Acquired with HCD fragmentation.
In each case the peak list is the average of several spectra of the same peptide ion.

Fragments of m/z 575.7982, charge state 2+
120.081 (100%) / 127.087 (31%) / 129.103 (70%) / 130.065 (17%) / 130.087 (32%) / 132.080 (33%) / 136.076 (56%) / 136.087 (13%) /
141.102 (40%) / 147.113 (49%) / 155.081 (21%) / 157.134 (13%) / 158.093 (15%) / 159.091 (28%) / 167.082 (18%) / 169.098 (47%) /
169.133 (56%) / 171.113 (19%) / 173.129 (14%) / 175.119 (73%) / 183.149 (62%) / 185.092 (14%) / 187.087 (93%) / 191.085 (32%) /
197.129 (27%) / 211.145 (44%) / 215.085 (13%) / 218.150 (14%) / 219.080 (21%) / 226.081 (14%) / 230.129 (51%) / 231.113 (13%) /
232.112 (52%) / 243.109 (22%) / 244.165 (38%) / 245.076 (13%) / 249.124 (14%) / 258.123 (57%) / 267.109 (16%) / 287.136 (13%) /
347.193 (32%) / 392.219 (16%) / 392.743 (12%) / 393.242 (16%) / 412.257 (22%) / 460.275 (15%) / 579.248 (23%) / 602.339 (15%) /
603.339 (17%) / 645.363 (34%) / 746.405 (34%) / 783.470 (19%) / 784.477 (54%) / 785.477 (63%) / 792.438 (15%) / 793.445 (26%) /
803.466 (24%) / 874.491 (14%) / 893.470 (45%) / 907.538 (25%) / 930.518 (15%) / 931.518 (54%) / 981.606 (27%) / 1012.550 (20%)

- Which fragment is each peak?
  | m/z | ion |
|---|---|
| 147.113 | y1 |
| 347.193 | y3 |
| 460.275 | y4 |
| 645.363 | y7 |
| 746.405 | y8 |
| 893.470 | y9 |
| 258.123 | b2 |
| 129.103 | y1-H2O |
| 130.087 | y1-NH3 |
| 230.129 | a2 |
| 287.136 | int(TGGA) |
| 120.081 | F immonium |
| 159.091 | W immonium |

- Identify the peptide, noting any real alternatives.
  AWFTGGAIAEK
How sure: confident, 99%

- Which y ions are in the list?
  y1, y3, y4, y7, y8 and y9.

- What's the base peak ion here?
  m/z: 120.081 | Ion: F immonium | Description: the immonium ion of phenylalanine

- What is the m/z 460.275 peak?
  The ion observed at m/z 460.275 is y4. It represents the last 4 residues (IAEK), charge 1+.

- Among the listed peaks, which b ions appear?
  b2.